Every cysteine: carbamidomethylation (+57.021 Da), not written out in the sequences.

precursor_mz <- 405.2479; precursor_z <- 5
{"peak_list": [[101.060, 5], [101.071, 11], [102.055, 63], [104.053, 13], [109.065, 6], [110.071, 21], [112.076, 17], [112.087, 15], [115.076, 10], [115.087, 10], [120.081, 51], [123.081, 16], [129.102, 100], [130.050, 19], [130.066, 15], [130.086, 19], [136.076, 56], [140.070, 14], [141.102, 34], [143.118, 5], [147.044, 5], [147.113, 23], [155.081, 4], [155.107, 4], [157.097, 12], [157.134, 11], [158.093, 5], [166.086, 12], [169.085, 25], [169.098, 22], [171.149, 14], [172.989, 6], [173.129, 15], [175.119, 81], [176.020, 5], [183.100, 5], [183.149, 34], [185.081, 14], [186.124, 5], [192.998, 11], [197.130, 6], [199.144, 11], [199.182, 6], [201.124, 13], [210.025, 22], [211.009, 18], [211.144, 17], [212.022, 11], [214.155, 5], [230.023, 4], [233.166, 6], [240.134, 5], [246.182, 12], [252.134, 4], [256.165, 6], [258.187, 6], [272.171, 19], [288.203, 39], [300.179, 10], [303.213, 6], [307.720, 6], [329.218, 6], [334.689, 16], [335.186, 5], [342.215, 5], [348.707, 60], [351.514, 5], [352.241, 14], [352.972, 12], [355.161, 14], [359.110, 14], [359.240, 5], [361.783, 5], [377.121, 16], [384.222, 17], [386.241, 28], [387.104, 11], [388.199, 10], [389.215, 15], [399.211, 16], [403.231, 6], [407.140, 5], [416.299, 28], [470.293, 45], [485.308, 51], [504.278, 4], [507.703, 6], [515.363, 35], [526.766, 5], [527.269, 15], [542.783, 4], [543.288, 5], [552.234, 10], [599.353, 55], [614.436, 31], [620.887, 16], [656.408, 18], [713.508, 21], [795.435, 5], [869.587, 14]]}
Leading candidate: KTVGVEPAADGKGVVVVIKR (near certain)
Calculated monoisotopic mass: 2021.1997 Da
Mass error: +1.7 ppm
Share of listed intensity explained: 31%
Protein: Large ribosomal subunit protein eL28 (RPL28, P46779)
Location: 47-66
Protein's organism: Homo sapiens
Assignments: y1+ 175.119; y2+ 303.213; y3+ 416.299; y4+ 515.363; y4++ 258.187; y5+ 614.436; y5++ 307.720; y6+ 713.508; y8+ 869.587; y10+++ 352.241; y12++ 620.887; y13++ 656.408; y14+++ 470.293; b3+ 329.218; b4+ 386.241; b5+ 485.308; y1-NH3+ 158.093; internal PAA 240.134; internal VGV 256.165; internal GKGV 342.215; internal PAAD 355.161; imm(E) 102.055; imm(R-NH3) 112.087

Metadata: The sample was taken from Homo sapiens. Recorded for this sample: strain: primary erythroid progenitor (CFU-E) cells; material: whole cell lysate; clinical group: healthy donor; treatment: unstimulated, growth factor deprived; method: label-free LC-MS/MS, Q Exactive. The peptides come from proteins digested with trypsin. Note that fragmentation was by HCD.